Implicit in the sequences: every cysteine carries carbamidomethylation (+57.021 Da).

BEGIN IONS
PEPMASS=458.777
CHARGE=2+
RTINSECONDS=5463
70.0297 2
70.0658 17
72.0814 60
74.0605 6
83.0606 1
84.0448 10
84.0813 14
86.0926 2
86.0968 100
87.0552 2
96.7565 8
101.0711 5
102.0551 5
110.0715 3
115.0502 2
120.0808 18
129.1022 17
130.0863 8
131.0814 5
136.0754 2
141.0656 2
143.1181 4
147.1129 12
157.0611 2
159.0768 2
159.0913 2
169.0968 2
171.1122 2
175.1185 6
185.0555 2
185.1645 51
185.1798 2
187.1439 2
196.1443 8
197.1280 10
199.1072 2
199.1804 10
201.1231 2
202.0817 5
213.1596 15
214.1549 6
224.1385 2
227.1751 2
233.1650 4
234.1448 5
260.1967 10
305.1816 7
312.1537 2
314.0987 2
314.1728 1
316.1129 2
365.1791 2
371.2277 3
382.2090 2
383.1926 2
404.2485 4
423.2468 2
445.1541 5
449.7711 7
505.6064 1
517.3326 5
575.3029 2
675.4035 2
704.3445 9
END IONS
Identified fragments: 147.1129 y1 +K, 234.1448 y2 +S, 305.1816 y3 +A, 404.2485 y4 +V, 517.3326 y5 +L, 675.4035 y7 +SA, 129.1022 y1-H2O, 130.0863 y1-NH3, 224.1385 b2-H2O, 312.1537 b3-NH3, 382.2090 b4-H2O, 383.1926 b4-NH3, 101.0711 a1, 214.1549 a2, 449.7711 parent-H2O^2+, 131.0814 int(SA-CO), 141.0656 int(SA-H2O), 143.1181 int(VA-CO), 159.0768 int(SA), 171.1122 int(VA), 185.1645 int(LV-CO), 201.1231 int(LS), 213.1596 int(LV), 371.2277 int(SALV), 72.0814 imm V, 84.0448 imm Q-NH3, 84.0813 imm K-NH3, 86.0968 imm L/I
Suggested sequence: QLSALVASK
Confidence in the match: firm
Other candidates: none
Mods: none
Elemental formula: C40H73N11O13
Calculated monoisotopic mass: 915.5389 Da
From protein: 26S proteasome non-ATPase regulatory subunit 1 (TRIADDRAFT_64198, B3S5N5)
Stretches of unproven order: Q1-L2, S3-A4

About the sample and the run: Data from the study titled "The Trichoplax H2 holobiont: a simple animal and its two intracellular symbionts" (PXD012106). Sample origin: Trichoplax sp. H2. FASP digestion of pooled Trichoplax (10 or 30 animals), 0.8-3 ug peptide, nanoLC 75 cm C18 column with 460 min gradient, Q Exactive Plus. Sample details: material: whole animals. The digestion used trypsin. The experiment used HCD for fragmentation.